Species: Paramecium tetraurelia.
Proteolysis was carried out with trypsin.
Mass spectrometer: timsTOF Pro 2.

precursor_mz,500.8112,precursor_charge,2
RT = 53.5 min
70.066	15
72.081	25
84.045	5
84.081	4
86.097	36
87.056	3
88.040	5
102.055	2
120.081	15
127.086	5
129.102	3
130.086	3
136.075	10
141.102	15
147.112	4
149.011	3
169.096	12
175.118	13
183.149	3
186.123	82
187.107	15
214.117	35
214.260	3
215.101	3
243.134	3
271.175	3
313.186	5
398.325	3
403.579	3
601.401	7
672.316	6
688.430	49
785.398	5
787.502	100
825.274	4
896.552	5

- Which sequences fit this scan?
  - NVVSSIILR (probable, 95%)

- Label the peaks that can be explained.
  787.502 is y7, 186.123 is a2, 688.430 is y6, 86.097 is L/I immonium, 214.117 is b2, 72.081 is V immonium, 187.107 is int(VS), 175.118 is y1, 169.096 is int(VS-18), 601.401 is y5, 313.186 is b3, 271.175 is y2-17, 87.056 is a1

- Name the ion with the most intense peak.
  m/z 787.502 is identified as y7, representing the last 7 residues (VSSIILR), charge 1+.

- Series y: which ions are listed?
  y1, y5, y6 and y7.